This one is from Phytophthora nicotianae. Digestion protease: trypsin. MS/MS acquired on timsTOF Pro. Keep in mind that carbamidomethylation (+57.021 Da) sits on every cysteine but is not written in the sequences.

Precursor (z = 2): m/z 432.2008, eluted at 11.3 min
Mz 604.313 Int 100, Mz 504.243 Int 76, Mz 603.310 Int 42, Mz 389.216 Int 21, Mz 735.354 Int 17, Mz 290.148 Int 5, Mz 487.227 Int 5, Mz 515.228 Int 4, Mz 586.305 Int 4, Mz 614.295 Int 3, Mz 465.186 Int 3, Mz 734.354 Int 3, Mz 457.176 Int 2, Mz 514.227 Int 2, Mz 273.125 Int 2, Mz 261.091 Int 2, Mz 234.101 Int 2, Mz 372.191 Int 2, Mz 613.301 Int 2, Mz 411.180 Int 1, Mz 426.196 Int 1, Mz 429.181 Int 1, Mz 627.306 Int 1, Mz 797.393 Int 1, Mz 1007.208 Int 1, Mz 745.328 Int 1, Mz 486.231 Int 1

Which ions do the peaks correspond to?
y2 +DR: 290.148
y3 +V: 389.216
y4 +D: 504.243
y5 +V: 603.310
y6 +M: 734.354
b2 +EM: 261.091
y3-NH3: 372.191
y4-H2O: 486.231
b4-H2O: 457.176

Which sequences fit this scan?
EMVDVDR - almost certain

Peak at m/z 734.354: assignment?
For m/z 734.354, the assignment is y6: the last 6 residues (MVDVDR), charge 1+.

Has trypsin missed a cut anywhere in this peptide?
Missed cleavages: none.

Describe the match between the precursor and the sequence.
From the calculated m/z, 432.2000, an error of +1.8 ppm follows.

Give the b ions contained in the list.
b2.